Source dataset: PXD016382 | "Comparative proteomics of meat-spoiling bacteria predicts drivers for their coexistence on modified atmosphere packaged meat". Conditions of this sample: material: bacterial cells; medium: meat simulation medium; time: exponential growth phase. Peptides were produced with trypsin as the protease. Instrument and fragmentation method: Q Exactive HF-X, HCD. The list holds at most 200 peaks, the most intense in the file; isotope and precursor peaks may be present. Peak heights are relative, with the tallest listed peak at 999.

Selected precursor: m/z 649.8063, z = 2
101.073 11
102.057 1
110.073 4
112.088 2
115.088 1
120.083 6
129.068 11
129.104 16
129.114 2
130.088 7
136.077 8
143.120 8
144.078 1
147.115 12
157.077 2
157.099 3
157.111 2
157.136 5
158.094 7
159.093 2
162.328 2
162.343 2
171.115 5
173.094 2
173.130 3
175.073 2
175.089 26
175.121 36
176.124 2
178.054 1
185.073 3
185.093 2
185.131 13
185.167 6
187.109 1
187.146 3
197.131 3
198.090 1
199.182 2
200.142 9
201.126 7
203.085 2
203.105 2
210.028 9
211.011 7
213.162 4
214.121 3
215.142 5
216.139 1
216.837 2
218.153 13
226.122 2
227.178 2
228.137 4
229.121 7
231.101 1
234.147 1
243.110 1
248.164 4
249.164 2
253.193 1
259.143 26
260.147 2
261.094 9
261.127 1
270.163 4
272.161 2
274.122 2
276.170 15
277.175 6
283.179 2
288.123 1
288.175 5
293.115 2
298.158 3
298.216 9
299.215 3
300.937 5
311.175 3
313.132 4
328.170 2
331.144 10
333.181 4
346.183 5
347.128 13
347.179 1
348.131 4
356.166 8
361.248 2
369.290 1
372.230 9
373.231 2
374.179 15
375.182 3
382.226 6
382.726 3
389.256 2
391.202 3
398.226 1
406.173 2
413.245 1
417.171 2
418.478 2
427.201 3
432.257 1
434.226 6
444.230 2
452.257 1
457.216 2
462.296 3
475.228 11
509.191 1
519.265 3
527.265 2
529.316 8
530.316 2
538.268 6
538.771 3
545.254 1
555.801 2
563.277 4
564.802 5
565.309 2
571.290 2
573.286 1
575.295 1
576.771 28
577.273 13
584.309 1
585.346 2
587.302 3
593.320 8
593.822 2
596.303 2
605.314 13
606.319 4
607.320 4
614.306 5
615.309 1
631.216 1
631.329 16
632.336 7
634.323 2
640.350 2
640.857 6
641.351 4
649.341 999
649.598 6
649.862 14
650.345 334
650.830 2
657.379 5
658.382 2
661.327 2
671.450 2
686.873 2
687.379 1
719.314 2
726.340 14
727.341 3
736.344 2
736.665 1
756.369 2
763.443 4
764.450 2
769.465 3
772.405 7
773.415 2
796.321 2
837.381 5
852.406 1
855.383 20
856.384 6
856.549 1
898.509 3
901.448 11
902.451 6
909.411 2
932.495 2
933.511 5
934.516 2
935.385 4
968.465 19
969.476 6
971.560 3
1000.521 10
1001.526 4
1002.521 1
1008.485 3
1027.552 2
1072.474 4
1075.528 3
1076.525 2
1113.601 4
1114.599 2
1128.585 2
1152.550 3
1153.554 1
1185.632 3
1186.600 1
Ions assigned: 147.12 y1+ +K, 218.15 y2+ +A, 333.18 y3+ +D, 434.23 y4+ +T, 563.28 y5+ +E, 726.34 y6+ +Y, 855.38 y7+ +E, 968.47 y8+ +L, 129.07 b2+ +GA, 331.14 b3+ +W(ox), 444.23 b4+ +L, 736.34 b6+ +EY, 129.10 y1-H2O+, 130.09 y1-NH3+, 200.14 y2-H2O+, 201.13 y2-NH3+, 837.38 y7-H2O+, 576.77 y9-H2O++, 313.13 b3-H2O+, 101.07 a2+, 288.12 internal TDA, 509.19 internal YETD, 102.06 E immonium, 136.08 Y immonium, 159.09 W immonium, 577.27 y9-H2O++ isotope, 727.34 y6+ isotope, 856.38 y7+ isotope, 969.48 y8+ isotope
Sequences that fit: {"GAW(ox)LEYETDAK": "90%"}
Mass error: +11.8 ppm | Bonds covered: 9 of 10 | Neutral mass: 1297.598 Da